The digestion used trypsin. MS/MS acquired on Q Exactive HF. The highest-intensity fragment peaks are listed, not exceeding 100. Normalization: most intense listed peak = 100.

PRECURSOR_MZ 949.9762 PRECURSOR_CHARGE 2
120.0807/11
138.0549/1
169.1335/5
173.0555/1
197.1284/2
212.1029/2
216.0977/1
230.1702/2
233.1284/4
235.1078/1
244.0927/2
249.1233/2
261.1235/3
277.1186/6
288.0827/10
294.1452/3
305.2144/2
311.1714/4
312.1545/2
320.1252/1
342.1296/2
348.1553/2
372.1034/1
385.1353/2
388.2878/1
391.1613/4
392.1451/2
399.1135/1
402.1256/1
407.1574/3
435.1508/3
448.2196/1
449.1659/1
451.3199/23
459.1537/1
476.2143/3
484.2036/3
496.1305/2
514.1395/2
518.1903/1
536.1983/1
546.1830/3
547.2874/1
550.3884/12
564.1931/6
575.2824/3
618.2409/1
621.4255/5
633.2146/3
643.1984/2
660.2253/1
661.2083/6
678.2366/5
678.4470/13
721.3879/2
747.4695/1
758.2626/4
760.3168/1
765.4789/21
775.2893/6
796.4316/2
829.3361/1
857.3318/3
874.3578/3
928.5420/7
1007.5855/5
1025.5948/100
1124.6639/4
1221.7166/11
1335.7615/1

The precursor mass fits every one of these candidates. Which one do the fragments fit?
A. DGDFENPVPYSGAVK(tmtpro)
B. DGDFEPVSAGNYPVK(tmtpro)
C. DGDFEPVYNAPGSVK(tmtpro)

Candidate A. Matching b and y ions: 17 for A, 8 for B and 8 for C.

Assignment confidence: very strong, 99%
Explained peaks:
m/z 120.0807: imm(F)
m/z 169.1335: int(PV-CO)
m/z 173.0555: b_2
m/z 197.1284: int(PV)
m/z 212.1029: int(NP)
m/z 216.0977: int(SGA)
m/z 233.1284: int(PY-CO)
m/z 244.0927: int(EN)
m/z 249.1233: int(FE-CO)
m/z 261.1235: int(PY)
m/z 277.1186: int(FE)
m/z 288.0827: b_3
m/z 305.2144: cleaved tag
m/z 311.1714: int(NPV)
m/z 320.1252: int(GDF)
m/z 348.1553: int(PYS)
m/z 391.1613: int(FEN)
m/z 392.1451: int(DFE)
m/z 407.1574: a_4
m/z 435.1508: b_4
m/z 449.1659: int(GDFE)
m/z 451.3199: y_1
m/z 476.2143: int(PYSGA)
m/z 536.1983: a_5
m/z 546.1830: b_5-H2O
m/z 550.3884: y_2
m/z 564.1931: b_5
m/z 575.2824: int(PYSGAV)
m/z 621.4255: y_3
m/z 660.2253: b_6-H2O
m/z 661.2083: b_6-NH3
m/z 678.2366: b_6
m/z 678.4470: y_4
m/z 747.4695: y_5-H2O
m/z 758.2626: b_7-NH3
m/z 765.4789: y_5
m/z 775.2893: b_7
m/z 857.3318: b_8-NH3
m/z 874.3578: b_8
m/z 928.5420: y_6
m/z 1007.5855: y_7-H2O
m/z 1025.5948: y_7
m/z 1124.6639: y_8
m/z 1221.7166: y_9
m/z 1335.7615: y_10